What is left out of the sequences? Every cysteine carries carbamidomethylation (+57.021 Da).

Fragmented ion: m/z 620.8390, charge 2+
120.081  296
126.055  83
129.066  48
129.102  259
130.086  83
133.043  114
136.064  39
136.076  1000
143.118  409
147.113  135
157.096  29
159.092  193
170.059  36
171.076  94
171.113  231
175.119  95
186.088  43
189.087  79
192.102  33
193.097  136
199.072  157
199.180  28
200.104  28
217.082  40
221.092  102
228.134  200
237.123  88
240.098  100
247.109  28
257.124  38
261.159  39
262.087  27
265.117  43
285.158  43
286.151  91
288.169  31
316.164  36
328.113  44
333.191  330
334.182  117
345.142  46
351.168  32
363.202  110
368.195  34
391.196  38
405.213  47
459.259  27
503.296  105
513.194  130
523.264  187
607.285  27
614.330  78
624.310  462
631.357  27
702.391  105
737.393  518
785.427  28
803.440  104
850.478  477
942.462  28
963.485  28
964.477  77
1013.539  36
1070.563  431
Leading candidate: AVGYLITGYQR 0.99
PTMs: none
Formula: C57H89N15O16
Error: +1.8 ppm
Stretches of unproven order: A1-V2, G8-Q10
Ion assignments:
| m/z | ion |
|---|---|
| 129.102 | internal VG-CO |
| 136.076 | Y immonium |
| 143.118 | a2 |
| 157.096 | internal VG |
| 171.113 | b2 |
| 175.119 | y1 |
| 193.097 | internal GY-CO |
| 221.092 | internal GY |
| 228.134 | b3 |
| 286.151 | y2-NH3 |
| 363.202 | a4 |
| 391.196 | b4 |
| 523.264 | y4 |
| 607.285 | y5-NH3 |
| 624.310 | y5 |
| 737.393 | y6 |
| 850.478 | y7 |
| 1013.539 | y8 |
| 1070.563 | y9 |

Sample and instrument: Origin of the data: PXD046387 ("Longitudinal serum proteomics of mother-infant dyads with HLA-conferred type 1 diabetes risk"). Derived from Homo sapiens. Experimental condition: material: serum; clinical group: HLA-conferred type 1 diabetes risk. Proteins were cut into peptides with trypsin. Instrument: Q Exactive HF, HCD.